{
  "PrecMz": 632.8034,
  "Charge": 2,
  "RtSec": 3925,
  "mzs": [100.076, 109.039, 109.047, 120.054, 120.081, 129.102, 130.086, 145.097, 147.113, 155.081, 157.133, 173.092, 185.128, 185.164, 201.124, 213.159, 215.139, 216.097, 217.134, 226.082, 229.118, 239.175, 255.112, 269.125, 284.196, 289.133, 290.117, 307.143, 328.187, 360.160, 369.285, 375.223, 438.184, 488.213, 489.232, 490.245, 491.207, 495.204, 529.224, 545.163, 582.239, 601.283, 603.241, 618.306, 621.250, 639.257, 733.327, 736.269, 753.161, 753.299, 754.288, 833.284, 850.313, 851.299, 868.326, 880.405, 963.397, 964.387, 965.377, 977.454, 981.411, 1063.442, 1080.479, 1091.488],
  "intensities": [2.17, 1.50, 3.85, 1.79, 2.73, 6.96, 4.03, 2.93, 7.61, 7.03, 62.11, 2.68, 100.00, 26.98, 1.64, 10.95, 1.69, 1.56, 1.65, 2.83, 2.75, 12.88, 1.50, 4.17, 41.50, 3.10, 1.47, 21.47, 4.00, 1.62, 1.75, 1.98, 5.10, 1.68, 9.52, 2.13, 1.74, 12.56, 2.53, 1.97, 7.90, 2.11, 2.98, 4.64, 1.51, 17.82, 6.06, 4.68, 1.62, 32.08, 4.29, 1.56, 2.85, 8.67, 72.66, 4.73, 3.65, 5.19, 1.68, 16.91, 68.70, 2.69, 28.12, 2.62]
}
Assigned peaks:
147.113 → y1 +K
307.143 → y2 +C[Carbamidomethyl]
438.184 → y3 +M
495.204 → y4 +G
582.239 → y5 +S
639.257 → y6 +G
753.299 → y7 +N
868.326 → y8 +D
981.411 → y9 +I
491.207 → y9++
1080.479 → y10 +V
185.128 → b2 +AL
284.196 → b3 +V
129.102 → y1-H2O
130.086 → y1-NH3
289.133 → y2-H2O
290.117 → y2-NH3
621.250 → y6-H2O
736.269 → y7-NH3
850.313 → y8-H2O
851.299 → y8-NH3
963.397 → y9-H2O
964.387 → y9-NH3
157.133 → a2
185.164 → internal LV-CO
201.124 → internal ID-CO
213.159 → internal LV
229.118 → internal ID
328.187 → internal VID
Ranked matches:
1) ALVIDNGSGMC[Carbamidomethyl]K [0.99]
Modified residues: carbamidomethylation on C11 | Formula: C51H89N15O18S2 | Share of listed intensity explained: 82% | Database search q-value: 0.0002 | Species: Homo sapiens | Neutral mass: 1263.592 Da | Cleavage: one end was not made by the enzyme | Order not shown by the fragments: A1-L2

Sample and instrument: The sample was obtained from Homo sapiens. Experimental condition: material: brain; extract: sarkosyl-insoluble fraction; method: label-free LC-MS/MS, Q Exactive Plus. The protease used was trypsin. Note that fragmentation was by HCD.